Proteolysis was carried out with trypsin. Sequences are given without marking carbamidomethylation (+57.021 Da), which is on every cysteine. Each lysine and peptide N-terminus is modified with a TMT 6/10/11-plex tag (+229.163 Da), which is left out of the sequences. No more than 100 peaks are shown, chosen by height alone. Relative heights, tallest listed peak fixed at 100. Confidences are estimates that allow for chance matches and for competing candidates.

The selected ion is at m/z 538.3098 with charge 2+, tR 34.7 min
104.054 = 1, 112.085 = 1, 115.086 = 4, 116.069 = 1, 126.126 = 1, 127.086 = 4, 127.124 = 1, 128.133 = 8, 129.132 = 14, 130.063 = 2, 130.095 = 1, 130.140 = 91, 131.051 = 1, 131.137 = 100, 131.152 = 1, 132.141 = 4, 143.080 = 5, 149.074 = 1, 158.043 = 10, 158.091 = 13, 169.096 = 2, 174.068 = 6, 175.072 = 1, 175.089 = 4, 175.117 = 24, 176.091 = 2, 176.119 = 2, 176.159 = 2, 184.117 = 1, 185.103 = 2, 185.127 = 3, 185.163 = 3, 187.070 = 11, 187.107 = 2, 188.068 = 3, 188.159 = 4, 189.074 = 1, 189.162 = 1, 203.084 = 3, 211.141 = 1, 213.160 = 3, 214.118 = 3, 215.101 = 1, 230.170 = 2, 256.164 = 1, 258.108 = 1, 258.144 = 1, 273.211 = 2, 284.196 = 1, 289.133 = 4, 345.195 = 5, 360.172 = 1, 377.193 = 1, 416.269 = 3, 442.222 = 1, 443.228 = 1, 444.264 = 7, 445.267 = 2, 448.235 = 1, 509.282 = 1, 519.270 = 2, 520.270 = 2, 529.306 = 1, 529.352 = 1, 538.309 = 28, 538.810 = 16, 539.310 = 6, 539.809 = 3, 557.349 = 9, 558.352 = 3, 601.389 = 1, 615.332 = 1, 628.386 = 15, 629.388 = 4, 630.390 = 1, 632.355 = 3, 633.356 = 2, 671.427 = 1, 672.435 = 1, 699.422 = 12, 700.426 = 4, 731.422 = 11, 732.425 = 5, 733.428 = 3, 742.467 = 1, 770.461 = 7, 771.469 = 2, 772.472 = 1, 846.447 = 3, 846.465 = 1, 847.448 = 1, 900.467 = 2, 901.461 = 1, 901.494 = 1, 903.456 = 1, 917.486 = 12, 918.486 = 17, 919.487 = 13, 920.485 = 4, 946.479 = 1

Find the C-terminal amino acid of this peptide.
Arginine, written R.

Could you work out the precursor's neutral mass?
Neutral mass: 1074.605 Da; formula: (m/z − 1.00728) × 2.

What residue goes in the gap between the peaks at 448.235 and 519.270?
Gap 71.035: alanine (A), residue mass 71.037.

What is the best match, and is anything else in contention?
DVLAAAMR 99%

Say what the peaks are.
131.137 is tag reporter | 130.140 is tag reporter | 538.309 is precursor 2+ | 175.117 is y1 | 538.810 is precursor 2+ 13C | 628.386 is b4 | 129.132 is tag reporter | 158.091 is y1-NH3 | 699.422 is b5 | 731.422 is y7 | 557.349 is b3 | 128.133 is tag reporter | 444.264 is b2 | 770.461 is b6 | 539.310 is precursor 2+ 13C2 | 143.080 is internal AA | 732.425 is y7 13C | 345.195 is b1 | 629.388 is b4 13C | 175.089 is internal AM-CO | 132.141 is tag reporter 13C | 289.133 is y2-NH3 | 700.426 is b5 13C | 115.086 is internal AA-CO | 214.118 is internal AAA | 185.127 is internal LA | 213.160 is internal VL | 416.269 is a2 | 185.163 is internal VL-CO | 733.428 is y7 13C2 | 203.084 is internal AM | 632.355 is y6 | 539.809 is precursor 2+ 13C3 | 558.352 is b3 13C | 176.119 is y1 13C | 519.270 is y5 | 230.170 is whole tag | 445.267 is b2 13C | 771.469 is b6 13C | 633.356 is y6 13C | 127.124 is tag reporter | 126.126 is tag reporter | 630.390 is b4 13C2 | 529.352 is a3 | 671.427 is a5 | 772.472 is b6 13C2 | 131.152 is tag reporter | 448.235 is y4 | 615.332 is y6-NH3 | 360.172 is y3-NH3 | 742.467 is a6 | 104.054 is imm. M | 377.193 is y3 | 284.196 is internal VLA | 256.164 is internal LAA | 529.306 is precursor-H2O 2+ | 672.435 is a5 13C | 901.494 is b7

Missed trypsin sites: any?
The peptide contains none.

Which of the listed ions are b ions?
b1, b2, b3, b4, b5, b6 and b7.

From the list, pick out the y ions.
y1, y3, y4, y5, y6 and y7.

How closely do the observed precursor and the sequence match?
theoretical_mz=538.3102; error=-0.8 ppm.